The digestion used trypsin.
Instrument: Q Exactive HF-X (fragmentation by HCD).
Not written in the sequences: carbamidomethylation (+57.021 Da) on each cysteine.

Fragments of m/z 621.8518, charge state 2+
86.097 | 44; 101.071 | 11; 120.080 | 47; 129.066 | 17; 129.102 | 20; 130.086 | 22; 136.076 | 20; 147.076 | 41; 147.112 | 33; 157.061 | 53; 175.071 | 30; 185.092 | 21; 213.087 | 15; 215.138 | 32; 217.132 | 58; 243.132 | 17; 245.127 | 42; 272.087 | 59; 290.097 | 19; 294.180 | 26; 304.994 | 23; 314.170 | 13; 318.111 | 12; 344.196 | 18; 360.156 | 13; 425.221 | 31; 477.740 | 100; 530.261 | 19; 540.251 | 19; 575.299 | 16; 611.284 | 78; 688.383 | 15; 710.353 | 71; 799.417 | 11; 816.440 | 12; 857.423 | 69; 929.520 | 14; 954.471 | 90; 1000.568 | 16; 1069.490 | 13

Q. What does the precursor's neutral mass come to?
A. Neutral mass: 1241.689 Da; formula: (m/z − 1.00728) × 2.

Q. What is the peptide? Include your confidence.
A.
* ELAIQILDEAK (confidence 99%)

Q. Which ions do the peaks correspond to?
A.
86.097  immonium L/I
147.112  y1
215.138  a2
130.086  y1-NH3
129.102  y1-H2O
243.132  b2
1000.568  y9
575.299  y5
688.383  y6
929.520  y8
314.170  b3
816.440  y7
101.071  immonium Q
799.417  y7-NH3
Probably co-isolated: SSDPFVADMFK (2+, m/z 622.29): b2 175.071, b3 290.097, y2 294.180, y3 425.221, y5 611.284, y6 710.353, y8 954.471, y9 1069.490